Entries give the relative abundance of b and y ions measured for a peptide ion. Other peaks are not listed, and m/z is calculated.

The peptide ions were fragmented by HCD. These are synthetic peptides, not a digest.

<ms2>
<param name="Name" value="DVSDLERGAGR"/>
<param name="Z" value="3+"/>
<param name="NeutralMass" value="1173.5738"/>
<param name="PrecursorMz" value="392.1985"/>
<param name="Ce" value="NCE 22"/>
<mz_array>480.746 215.103 379.717 437.230 323.175 258.654 530.281 360.199 302.135 175.119 417.162 232.140</mz_array>
<intensity_array>100 6 5 5 1 1 1 1 1 1 1 1</intensity_array>
<assignment>"y9^2" "b2" "y7^2" "y8^2" "y6^2" "y5^2" "y10^2" "y4" "b3" "y1" "b4" "y2"</assignment>
</ms2>

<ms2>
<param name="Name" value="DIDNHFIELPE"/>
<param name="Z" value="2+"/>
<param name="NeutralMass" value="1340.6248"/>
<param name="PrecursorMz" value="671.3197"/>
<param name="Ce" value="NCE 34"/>
<mz_array>245.113 984.442 742.315 595.247 1097.526 855.400 358.197 148.060 229.118 458.188 492.725 344.145 487.240 1113.521 371.661</mz_array>
<intensity_array>100 18 11 9 7 7 3 2 1 1 1 1 1 1 1</intensity_array>
<assignment>"y2" "b8" "b6" "b5" "b9" "b7" "y3" "y1" "b2" "b4" "b8^2" "b3" "y4" "y9" "b6^2"</assignment>
</ms2>

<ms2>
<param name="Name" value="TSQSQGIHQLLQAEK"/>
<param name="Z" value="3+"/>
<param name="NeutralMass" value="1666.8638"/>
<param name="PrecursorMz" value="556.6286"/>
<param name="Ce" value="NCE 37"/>
<mz_array>147.113 966.537 347.193 189.087 676.370 483.772 701.419 588.335 829.478 475.251 276.155 568.825 1136.642 540.314 783.915 740.399 761.386 661.347 1079.621 317.146 632.854 351.213</mz_array>
<intensity_array>100 83 75 70 69 67 62 55 55 48 47 39 21 11 10 9 7 5 5 5 4 3</intensity_array>
<assignment>"y1" "y8" "y3" "b2" "y12^2" "y8^2" "y6" "y5" "y7" "y4" "y2" "y10^2" "y10" "y9^2" "y14^2" "y13^2" "b14^2" "b12^2" "y9" "b3" "y11^2" "y6^2"</assignment>
</ms2>

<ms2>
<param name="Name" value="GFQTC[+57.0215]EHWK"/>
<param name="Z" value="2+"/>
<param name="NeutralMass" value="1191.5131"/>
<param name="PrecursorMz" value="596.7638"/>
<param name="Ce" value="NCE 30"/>
<mz_array>860.372 988.431 759.324 205.097 333.192 494.719 470.251 147.113 599.294 333.156 568.253 1046.415 434.203 430.690</mz_array>
<intensity_array>100 34 32 29 28 22 17 14 11 10 9 6 5 3</intensity_array>
<assignment>"y6" "y7" "y5" "b2" "y2" "y7^2" "y3" "y1" "y4" "b3" "y8^2" "b8" "b4" "y6^2"</assignment>
</ms2>

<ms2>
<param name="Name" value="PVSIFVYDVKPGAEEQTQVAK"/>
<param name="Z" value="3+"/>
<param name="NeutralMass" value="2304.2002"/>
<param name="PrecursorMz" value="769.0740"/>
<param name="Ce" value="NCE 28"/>
<mz_array>1055.047 197.128 1157.580 954.989 881.455 579.293 831.920 284.160 147.113 692.875 750.389 544.313 397.245 1060.527 1020.540 1011.531 218.150 643.341</mz_array>
<intensity_array>100 87 84 76 57 56 53 50 26 23 22 21 19 18 18 18 15 13</intensity_array>
<assignment>"y19^2" "b2" "y11" "y17^2" "y16^2" "y11^2" "y15^2" "b3" "y1" "y13^2" "y14^2" "b5" "b4" "y10" "b9" "y18^2" "y2" "y12^2"</assignment>
</ms2>

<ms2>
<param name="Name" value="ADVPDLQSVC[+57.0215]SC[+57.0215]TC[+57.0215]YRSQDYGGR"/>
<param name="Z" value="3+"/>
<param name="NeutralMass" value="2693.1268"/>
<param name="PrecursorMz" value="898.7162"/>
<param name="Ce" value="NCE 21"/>
<mz_array>1205.005 978.393 1042.423 885.343 1156.478 286.140 1098.965 934.877 611.304 452.225 805.328 739.362 187.071</mz_array>
<intensity_array>100 53 43 29 17 16 14 13 10 9 8 5 4</intensity_array>
<assignment>"y20^2" "y16^2" "y17^2" "y14^2" "y19^2" "b3" "y18^2" "y15^2" "b6" "y4" "y13^2" "b7" "b2"</assignment>
</ms2>